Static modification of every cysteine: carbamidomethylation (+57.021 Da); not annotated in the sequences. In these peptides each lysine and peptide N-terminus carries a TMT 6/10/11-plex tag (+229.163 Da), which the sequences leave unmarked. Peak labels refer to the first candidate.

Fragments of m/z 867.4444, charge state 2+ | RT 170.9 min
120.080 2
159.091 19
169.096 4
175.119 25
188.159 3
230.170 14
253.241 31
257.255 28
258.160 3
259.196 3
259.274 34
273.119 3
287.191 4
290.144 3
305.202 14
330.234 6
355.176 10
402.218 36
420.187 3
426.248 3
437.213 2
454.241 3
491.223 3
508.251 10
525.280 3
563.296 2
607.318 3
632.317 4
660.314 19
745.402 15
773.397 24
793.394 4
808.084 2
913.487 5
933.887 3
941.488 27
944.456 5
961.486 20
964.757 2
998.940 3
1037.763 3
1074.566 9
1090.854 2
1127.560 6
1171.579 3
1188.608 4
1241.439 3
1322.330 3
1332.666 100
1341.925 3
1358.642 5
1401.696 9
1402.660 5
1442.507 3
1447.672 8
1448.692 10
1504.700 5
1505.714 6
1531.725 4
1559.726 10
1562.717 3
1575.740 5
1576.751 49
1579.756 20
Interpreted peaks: 175.119 (y1), 290.144 (y2), 437.213 (y3), 508.251 (y4), 607.318 (y5), 793.394 (y6), 961.486 (y8), 1074.566 (y9), 1188.608 (y10), 1332.666 (y12), 287.191 (b1), 402.218 (b2), 660.314 (b5), 773.397 (b6), 941.488 (b8), 1127.560 (b9), 273.119 (y2-NH3), 420.187 (y3-NH3), 491.223 (y4-NH3), 944.456 (y8-NH3), 1171.579 (y10-NH3), 259.196 (a1), 632.317 (a5), 745.402 (a6), 913.487 (a8), 169.096 (internal PA), 355.176 (internal PAW), 454.241 (internal PAWV), 525.280 (internal PAWVA), 120.080 (imm(F)), 159.091 (imm(W)), 230.170 (cleaved tag)
Suggested sequence: GN(+0.98)GSNLPAWVAFDR - secure
Mods: deamidation on N2
Mass error: +0.4 ppm
Matched intensity: 57%
Bond coverage: 11 of 13
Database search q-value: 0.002
Species: Mytilus galloprovincialis
Order not fixed by the main ion series: G3-S4, P7-A8

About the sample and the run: Sample source (organism): Mytilus galloprovincialis. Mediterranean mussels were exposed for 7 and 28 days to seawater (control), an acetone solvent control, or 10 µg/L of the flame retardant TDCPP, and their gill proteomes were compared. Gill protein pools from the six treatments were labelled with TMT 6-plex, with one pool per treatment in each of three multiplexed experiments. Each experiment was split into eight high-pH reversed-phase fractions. Digestion was done with trypsin. Run on LTQ Orbitrap Elite.